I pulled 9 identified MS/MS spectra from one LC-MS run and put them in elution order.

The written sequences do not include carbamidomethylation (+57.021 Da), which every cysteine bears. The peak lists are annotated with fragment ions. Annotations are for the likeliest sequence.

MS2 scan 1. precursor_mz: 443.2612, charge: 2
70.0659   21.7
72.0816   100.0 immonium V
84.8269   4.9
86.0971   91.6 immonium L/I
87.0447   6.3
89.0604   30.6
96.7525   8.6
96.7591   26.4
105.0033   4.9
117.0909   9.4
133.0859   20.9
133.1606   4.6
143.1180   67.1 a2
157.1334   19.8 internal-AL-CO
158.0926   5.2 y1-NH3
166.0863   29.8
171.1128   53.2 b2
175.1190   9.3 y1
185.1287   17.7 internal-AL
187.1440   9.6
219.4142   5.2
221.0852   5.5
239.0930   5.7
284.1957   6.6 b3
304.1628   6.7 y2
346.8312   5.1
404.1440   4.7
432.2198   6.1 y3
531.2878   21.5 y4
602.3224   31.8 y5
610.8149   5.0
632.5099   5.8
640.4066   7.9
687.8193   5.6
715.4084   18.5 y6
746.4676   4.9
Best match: VALAVQER
Match probability: 0.99
Molecular formula: C38H68N12O12 | Precursor error: -0.1 ppm | Measured neutral mass: 884.508 Da | Residues the ladder does not order: V1-A2

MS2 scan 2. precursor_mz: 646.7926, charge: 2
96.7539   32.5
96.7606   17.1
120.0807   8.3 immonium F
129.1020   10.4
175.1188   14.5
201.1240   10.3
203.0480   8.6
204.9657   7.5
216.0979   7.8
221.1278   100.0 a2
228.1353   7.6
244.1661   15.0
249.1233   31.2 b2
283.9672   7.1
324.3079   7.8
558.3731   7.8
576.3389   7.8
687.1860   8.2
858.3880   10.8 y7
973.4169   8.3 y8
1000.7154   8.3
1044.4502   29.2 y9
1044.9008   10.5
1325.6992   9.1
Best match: TFADDNDERPI
Match probability: 0.90
Molecular formula: C54H81N15O22 | Precursor error: +2.0 ppm | Measured neutral mass: 1291.571 Da | Residues the ladder does not order: T1-F2, D5-I11

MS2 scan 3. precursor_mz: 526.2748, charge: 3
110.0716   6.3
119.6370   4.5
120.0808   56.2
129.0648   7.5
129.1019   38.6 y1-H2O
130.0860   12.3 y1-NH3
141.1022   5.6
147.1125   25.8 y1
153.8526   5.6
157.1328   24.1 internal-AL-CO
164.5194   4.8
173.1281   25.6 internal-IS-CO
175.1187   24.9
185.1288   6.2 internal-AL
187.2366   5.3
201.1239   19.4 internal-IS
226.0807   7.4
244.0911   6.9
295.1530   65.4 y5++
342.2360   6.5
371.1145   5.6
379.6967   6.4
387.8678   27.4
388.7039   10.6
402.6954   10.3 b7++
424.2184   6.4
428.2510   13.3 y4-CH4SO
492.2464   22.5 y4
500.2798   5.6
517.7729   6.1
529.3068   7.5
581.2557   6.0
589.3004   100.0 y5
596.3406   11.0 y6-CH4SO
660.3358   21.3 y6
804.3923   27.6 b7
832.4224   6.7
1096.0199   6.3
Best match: M[Oxidation]QKEISALAPPTM[Oxidation]K
Match probability: 0.90
Molecular formula: C67H117N17O22S2 | Precursor error: +1.6 ppm | Measured neutral mass: 1575.803 Da | Residues the ladder does not order: M1-A7, P11-M13

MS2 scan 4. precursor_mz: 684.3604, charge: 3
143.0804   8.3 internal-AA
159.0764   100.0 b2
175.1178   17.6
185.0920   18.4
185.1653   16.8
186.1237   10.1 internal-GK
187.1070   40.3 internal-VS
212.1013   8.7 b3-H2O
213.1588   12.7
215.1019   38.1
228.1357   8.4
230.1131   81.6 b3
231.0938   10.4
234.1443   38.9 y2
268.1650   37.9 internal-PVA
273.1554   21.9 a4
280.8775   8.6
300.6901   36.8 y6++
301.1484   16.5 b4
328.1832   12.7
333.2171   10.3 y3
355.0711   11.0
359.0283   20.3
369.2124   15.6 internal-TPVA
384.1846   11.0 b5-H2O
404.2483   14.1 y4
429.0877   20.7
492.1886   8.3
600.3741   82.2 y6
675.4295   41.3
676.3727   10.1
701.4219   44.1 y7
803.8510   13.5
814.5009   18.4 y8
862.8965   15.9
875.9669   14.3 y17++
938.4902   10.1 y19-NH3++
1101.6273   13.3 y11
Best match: SAAATESGKFASEITPVAVSK
Match probability: 0.99
Molecular formula: C89H147N23O32 | Precursor error: +0.5 ppm | Measured neutral mass: 2050.059 Da | Residues the ladder does not order: S1-A2, T5-F10, A11-E13, P16-V17, S20-K21

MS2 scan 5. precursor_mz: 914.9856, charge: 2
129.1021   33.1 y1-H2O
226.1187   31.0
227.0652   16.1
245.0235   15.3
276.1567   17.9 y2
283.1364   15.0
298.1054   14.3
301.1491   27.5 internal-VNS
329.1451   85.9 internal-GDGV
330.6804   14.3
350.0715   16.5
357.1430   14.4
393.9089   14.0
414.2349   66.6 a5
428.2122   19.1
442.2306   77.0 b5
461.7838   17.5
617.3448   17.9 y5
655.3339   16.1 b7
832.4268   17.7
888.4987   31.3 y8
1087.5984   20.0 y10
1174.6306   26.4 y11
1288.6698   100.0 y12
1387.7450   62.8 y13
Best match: IGDGVVNSAQGTLDLLEK
Match probability: 0.90
Molecular formula: C78H133N21O29 | Precursor error: -0.6 ppm | Measured neutral mass: 1827.957 Da | Residues the ladder does not order: I1-V5, A9-Q10, G11-L13, D14-L16, E17-K18

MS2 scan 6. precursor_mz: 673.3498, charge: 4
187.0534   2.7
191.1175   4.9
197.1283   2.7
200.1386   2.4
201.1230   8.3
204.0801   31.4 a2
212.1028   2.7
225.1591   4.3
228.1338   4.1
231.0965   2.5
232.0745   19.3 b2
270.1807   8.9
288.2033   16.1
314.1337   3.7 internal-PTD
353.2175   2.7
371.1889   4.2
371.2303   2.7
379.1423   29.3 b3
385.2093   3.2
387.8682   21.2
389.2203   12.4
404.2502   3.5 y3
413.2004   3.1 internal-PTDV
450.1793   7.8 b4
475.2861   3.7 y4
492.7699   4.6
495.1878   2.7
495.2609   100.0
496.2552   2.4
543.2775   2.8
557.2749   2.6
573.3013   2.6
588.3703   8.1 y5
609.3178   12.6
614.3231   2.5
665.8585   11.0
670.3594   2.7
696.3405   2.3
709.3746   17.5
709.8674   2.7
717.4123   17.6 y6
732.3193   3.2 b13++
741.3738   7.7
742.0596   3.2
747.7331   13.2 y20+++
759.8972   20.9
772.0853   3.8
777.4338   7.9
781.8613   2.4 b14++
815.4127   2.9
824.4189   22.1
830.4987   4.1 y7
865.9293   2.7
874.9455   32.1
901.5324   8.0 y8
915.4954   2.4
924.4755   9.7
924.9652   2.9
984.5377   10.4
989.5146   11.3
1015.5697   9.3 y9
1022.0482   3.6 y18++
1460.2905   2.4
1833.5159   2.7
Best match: CAFAPTDVTKEQDVLNAIELAKEK
Match probability: 0.99
Molecular formula: C117H192N30O40S | Precursor error: +2.5 ppm | Measured neutral mass: 2689.370 Da | Residues the ladder does not order: C1-A2, P5-T6, D7-D13, K22-K24

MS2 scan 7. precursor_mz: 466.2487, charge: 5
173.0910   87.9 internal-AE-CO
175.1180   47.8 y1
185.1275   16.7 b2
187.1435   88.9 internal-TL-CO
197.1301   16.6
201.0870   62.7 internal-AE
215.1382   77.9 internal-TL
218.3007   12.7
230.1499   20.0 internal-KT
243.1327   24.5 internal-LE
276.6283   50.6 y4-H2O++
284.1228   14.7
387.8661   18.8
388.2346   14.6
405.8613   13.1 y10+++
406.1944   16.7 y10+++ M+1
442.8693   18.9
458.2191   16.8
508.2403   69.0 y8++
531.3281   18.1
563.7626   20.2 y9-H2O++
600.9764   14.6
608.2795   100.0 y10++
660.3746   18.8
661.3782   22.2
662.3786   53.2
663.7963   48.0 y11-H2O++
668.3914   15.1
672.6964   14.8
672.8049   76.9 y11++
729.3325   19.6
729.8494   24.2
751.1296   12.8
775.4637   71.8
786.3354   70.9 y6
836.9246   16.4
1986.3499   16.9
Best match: LAETLKTLLEAETKTDEHER
Match probability: 0.90
Molecular formula: C99H167N27O37 | Precursor error: +2.4 ppm | Measured neutral mass: 2326.207 Da | Residues the ladder does not order: L1-A2, E3-L9, A11-E12, T13-K14, T15-E19

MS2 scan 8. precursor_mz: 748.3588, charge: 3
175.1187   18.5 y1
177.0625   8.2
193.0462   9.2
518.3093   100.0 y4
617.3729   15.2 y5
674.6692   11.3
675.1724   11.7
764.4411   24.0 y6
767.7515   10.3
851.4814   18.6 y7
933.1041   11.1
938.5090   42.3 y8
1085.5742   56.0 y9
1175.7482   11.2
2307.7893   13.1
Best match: EDADISNDGGAIFSSFVPFVR
Match probability: 0.90
Molecular formula: C100H147N25O34 | Precursor error: +0.2 ppm | Measured neutral mass: 2242.055 Da | Residues the ladder does not order: E1-I12, P18-V20

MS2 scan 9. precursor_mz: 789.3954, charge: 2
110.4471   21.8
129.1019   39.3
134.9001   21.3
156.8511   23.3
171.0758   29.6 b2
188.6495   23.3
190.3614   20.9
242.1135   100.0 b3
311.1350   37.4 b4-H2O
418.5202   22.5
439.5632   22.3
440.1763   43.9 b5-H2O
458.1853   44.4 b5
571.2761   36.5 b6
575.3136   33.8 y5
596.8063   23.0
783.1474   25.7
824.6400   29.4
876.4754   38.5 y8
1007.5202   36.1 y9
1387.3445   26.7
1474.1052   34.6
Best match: [Acetyl]-AGASEIMSTISEAIR
Match probability: 0.90
Molecular formula: C65H112N18O25S | Precursor error: -0.3 ppm | Measured neutral mass: 1576.776 Da | Residues the ladder does not order: A1-G2, S4-E5, S8-I10, S11-R15

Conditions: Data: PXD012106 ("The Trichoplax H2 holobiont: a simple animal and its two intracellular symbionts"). Sample source (organism): Trichoplax sp. H2. Experimental condition: material: whole animals. The digest was prepared with trypsin. Instrument: Q Exactive, HCD.